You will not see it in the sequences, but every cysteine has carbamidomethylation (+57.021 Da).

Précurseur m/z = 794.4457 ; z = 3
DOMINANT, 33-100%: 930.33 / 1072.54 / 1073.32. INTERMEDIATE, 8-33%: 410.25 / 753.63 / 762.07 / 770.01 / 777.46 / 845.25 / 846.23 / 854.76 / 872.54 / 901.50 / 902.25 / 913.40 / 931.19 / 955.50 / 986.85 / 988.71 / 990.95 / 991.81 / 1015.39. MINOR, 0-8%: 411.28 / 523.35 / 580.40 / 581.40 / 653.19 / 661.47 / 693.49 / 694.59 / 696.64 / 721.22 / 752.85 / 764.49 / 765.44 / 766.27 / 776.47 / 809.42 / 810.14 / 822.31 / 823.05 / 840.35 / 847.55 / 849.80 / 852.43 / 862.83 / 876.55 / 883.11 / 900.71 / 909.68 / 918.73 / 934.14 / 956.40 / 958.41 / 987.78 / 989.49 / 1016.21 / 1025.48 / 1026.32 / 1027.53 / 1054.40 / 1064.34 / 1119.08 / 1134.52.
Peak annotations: 988.71 is y9+ | 696.64 is y13++ | 845.25 is y16++ | 901.50 is y17++ | 930.33 is y18++ | 986.85 is y19++ | 1015.39 is y20++ | 1072.54 is y21++ | 410.25 is b4+ | 523.35 is b5+ | 580.40 is b6+ | 693.49 is b7+ | 764.49 is b8+ | 990.95 is b10+
Peptide matches:
1. [Delta:H(2)C(2)]-VLNGLGIAIISTSQGVLTDKEAR, good, 85%
Modified residues: an acetaldehyde adduct on the N-terminus | Theoretical neutral mass: 2380.3326 Da | Error: -7.3 ppm | Share of listed intensity explained: 45% | Bond coverage: 9 of 22 | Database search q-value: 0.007 | Protein: Small ribosomal subunit protein uS8 (rpsH, P12879) | Residues: 97-119 | Organism: Bacillus subtilis | Measured neutral mass: 2380.315 Da | Residues the ladder does not order: V1-L2, S11-Q14, G15-R23

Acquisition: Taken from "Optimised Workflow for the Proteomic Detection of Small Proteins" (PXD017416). The specimen is from Bacillus subtilis subsp. subtilis str. 168. Conditions of this sample: strain: 168 trp+; material: cells (intracellular proteins); extract: Arg-C digest; method: LTQ Orbitrap Elite, CID. The data were collected using CID fragmentation. Fragments were measured at unit resolution, so match them within 0.5 m/z.